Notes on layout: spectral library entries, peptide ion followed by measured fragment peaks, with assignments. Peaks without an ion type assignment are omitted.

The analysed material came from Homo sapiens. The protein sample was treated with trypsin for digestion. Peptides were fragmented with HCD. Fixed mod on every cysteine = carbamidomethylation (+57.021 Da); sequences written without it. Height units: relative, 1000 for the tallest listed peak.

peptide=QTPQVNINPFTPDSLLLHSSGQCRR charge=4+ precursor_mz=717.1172
120.08: 133 <immonium F>
175.12: 135 <y1>
201.12: 45 <int SL>
213.09: 50 <b2-NH3>
214.12: 41 <int VN>
217.13: 125 <int PF-CO>
226.12: 164 <y5 3+>
228.13: 94 <int QV>
230.11: 114 <b2>
245.13: 88 <int PF>
325.19: 55 <int PQV>
346.18: 115 <int PFT>
437.21: 40 <b4-H2O>
439.23: 138 <int PQVN>
455.23: 51 <b4>
536.28: 44 <b5-H2O>
537.27: 95 <b5-NH3>
542.61: 56 <y14 3+>
552.31: 57 <int PQVNI>
554.29: 47 <b5>
650.33: 165 <b6-H2O>
657.67: 46 <y17 3+>
666.35: 112 <int PQVNIN>
668.34: 129 <b6>
707.38: 307 <y12 2+>
763.40: 57 <b7-H2O>
764.39: 58 <b7-NH3>
781.42: 44 <b7>
813.42: 1000 <y14 2+>
863.94: 516 <y15 2+>
877.46: 103 <b8-H2O>
878.44: 142 <b8-NH3>
937.47: 215 <y16 2+>
977.00: 52 <y17-H2O 2+>
977.49: 143 <y17-NH3 2+>
986.00: 825 <y17 2+>
1034.51: 45 <y18-NH3 2+>
1043.01: 104 <y18 2+>
Estimated probability: 0.99

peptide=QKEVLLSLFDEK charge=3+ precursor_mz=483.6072
120.08: 113 <immonium F>
129.10: 114 <y1-H2O>
130.09: 46 <y1-NH3>
147.11: 96 <y1>
229.12: 38 <int EV>
239.15: 44 <b2-H2O>
240.14: 174 <b2-NH3>
258.15: 300 <y2-H2O>
263.10: 90 <int FD>
276.16: 421 <y2>
326.17: 38 <y5 2+>
369.18: 61 <b3-NH3>
376.19: 44 <int LFD>
386.21: 51 <b3>
391.18: 255 <y3>
463.22: 47 <int SLFD>
467.27: 49 <b4-H2O>
468.25: 142 <b4-NH3>
485.27: 80 <b4>
520.24: 45 <y4-H2O>
538.25: 723 <y4>
580.35: 271 <b5-H2O>
581.33: 336 <b5-NH3>
598.36: 222 <b5>
651.34: 333 <y5>
693.43: 54 <b6-H2O>
694.42: 65 <b6-NH3>
720.36: 60 <y6-H2O>
738.37: 1000 <y6>
780.47: 52 <b7-H2O>
798.48: 41 <b7>
833.44: 36 <y7-H2O>
851.45: 205 <y7>
Estimated probability: 0.99